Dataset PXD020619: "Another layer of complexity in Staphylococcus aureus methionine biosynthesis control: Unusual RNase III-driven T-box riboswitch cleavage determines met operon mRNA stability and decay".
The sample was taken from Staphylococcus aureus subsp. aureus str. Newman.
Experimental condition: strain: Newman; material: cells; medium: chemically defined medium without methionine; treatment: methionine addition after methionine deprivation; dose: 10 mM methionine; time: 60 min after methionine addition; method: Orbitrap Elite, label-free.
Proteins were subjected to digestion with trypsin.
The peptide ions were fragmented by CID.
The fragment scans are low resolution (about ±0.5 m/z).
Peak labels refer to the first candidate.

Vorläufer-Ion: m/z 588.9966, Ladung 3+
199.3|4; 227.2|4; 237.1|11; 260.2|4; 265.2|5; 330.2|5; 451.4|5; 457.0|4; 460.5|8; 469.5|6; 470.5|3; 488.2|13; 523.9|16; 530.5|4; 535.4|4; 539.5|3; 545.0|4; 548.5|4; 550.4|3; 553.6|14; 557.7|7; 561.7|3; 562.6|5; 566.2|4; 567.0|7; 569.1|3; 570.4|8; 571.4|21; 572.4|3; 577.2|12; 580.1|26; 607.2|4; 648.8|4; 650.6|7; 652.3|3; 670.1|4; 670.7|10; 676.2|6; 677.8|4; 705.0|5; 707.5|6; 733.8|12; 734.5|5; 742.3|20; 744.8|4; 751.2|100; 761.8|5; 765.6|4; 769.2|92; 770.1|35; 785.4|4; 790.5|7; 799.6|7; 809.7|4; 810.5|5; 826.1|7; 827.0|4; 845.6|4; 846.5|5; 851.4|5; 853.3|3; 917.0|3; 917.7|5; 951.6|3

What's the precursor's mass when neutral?
From (m/z − 1.00728) × 3 we get 1763.968 Da.

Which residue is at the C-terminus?
Lysine, i.e. K.

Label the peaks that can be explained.
a2 at 237.1 | y2 at 260.2 | b2 at 265.2 | y8^2+ at 457.0 | b5-H2O at 535.4 | y5-H2O or b5 at 553.6 | y5 or y10^2+ at 571.4 | y12^2+ at 650.6 | y6 at 670.7 | y14-H2O^2+ at 742.3 | y14^2+ at 751.2 | y7 at 799.6

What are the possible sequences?
#1 TYSNSATKIEVTIPLK: 0.99

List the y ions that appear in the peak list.
y2, y6, y7, y8, y12 and y14.

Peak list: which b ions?
b2.